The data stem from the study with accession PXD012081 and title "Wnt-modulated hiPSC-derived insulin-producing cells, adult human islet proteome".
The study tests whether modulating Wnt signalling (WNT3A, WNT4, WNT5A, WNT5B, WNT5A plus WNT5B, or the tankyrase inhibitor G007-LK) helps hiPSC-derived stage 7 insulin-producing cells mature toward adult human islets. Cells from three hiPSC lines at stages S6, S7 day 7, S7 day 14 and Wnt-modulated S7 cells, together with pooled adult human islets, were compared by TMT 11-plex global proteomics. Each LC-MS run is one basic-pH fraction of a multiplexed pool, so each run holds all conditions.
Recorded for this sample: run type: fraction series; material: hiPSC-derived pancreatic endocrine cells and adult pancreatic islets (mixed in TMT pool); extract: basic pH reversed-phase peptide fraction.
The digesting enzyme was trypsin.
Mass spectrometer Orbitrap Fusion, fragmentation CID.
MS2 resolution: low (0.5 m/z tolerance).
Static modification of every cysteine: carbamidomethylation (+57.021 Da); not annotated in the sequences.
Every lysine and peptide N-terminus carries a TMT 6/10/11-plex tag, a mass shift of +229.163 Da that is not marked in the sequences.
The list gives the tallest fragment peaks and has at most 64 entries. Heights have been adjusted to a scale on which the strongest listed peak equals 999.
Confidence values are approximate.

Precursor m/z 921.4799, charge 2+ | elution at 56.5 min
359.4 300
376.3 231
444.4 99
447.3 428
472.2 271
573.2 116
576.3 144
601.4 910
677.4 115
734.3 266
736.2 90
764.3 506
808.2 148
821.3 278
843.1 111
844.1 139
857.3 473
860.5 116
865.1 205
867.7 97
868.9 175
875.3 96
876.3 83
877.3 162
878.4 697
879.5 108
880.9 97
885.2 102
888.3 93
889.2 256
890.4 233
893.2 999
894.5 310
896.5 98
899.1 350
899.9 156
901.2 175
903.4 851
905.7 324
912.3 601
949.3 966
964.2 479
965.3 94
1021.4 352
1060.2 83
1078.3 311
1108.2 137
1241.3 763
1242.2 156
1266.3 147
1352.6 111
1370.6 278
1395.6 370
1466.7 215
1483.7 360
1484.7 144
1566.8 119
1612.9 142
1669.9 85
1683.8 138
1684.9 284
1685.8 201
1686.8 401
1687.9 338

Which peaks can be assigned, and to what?
- y1 +K, 376.3
- y2 +A, 447.3
- y3 +E, 576.3
- y4 +T, 677.4
- y5 +G, 734.3
- y6 +S, 821.3
- y7 +G, 878.4
- y8 +A, 949.3
- y9 +E, 1078.3
- y10 +Y, 1241.3
- y11 +E, 1370.6
- y12 +L, 1483.7
- b2 +EL, 472.2
- b3 +E, 601.4
- b4 +Y, 764.3
- b5 +E, 893.2
- b6 +A, 964.2
- b7 +G, 1021.4
- b10 +SGT, 1266.3
- b11 +E, 1395.6
- b12 +A, 1466.7
- y11-H2O, 1352.6
- b5-H2O, 875.3
- a3, 573.2
- a4, 736.2
- precursor-H2O^2, 912.3
- y7 13C, 879.5
- b6 13C, 965.3
- y10 13C, 1242.2
- y12 13C, 1484.7

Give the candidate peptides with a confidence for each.
ELEYEAGSGTEAK
Match probability: 99%
Alternatives: none close

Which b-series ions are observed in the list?
b2, b3, b4, b5, b6, b7, b10, b11 and b12.

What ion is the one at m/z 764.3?
The ion b4 gives the peak at m/z 764.3; it corresponds to the first 4 residues (ELEY), charge 1+.